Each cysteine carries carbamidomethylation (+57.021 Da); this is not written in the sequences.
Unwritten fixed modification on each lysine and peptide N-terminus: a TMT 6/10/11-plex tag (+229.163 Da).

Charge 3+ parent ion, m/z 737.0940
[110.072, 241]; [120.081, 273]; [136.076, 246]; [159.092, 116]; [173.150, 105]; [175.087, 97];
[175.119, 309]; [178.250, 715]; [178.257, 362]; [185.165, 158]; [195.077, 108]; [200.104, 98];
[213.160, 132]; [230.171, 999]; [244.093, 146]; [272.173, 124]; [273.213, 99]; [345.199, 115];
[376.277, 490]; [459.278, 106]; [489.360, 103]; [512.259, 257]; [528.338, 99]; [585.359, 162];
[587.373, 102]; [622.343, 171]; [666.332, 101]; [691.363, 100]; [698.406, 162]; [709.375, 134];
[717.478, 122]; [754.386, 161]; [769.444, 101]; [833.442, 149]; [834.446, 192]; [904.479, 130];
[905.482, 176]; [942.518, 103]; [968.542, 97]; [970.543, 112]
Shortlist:
- LGQHGEGDLGVTVVELK: fairly high
PTMs: only the fixed ones; Error: +3.7 ppm; Matched intensity: 36%; Bonds covered: 5 of 16; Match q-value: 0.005; Source protein: Endonuclease MutS2 (mutS2, B8G0M9); Taxon: Desulfitobacterium hafniense; Observed mass: 2208.260 Da
What each peak is: 376.28 (y1) | 489.36 (y2) | 717.48 (y4) | 528.34 (b3) | 512.26 (b8^2) | 833.44 (b6-H2O) | 834.45 (b6-NH3) | 244.09 (int(GEG)) | 110.07 (imm(H)) | 230.17 (cleaved tag)

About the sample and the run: Species of origin: Desulfitobacterium hafniense DCB-2. The sample: strain: DCB-2; material: cells; extract: OFF-Gel peptide fraction; fraction: 01. Cleaved with trypsin. How were the spectra acquired? On Orbitrap Fusion Lumos, using HCD.